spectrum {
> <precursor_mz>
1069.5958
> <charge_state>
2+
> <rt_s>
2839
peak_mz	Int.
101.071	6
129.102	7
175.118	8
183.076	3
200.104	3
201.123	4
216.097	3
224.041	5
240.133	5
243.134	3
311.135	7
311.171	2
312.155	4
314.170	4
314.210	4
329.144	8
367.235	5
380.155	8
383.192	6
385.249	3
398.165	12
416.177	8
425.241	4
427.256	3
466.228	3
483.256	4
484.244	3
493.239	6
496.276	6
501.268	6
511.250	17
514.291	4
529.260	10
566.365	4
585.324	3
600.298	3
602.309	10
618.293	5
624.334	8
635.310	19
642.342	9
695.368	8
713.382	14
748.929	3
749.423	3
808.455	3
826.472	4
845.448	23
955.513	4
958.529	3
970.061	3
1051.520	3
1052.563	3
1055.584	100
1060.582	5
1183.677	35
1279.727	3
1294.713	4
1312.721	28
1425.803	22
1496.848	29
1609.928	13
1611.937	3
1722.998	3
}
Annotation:
y1	175.12
y5	635.31
y7	845.45
y8	958.53
y9	1055.58
y10	1183.68
y11	1312.72
y12	1425.80
y13	1496.85
y13^2	748.93
y14	1609.93
y15	1723.00
b3	329.14
b4	416.18
b5	529.26
b6	642.34
b7	713.38
b8	826.47
b9	955.51
y5-NH3	618.29
y11-H2O	1294.71
b2-H2O	183.08
b3-H2O	311.14
b4-H2O	398.17
b5-H2O	511.25
b6-H2O	624.33
b7-H2O	695.37
b8-H2O	808.46
a5	501.27
p-H2O^2	1060.58
internal-AQ	200.10
internal-SL	201.12
internal-QS	216.10
internal-LE	243.13
internal-ALE	314.17
internal-LALE	427.26
Q immonium	101.07
Peptide: EAQSLLALEKPLPLPAYER
Chance of being right: 0.99
Modified residues: none; Monoisotopic mass: 2137.1783 Da; Matched intensity: 79%; Backbone bonds with an ion: 12 of 18; Observed mass: 2137.177 Da; Residues the ladder does not order: E1-Q3, P13-L14, P15-E18

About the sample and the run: Protease used: trypsin. Acquired on Q Exactive HF.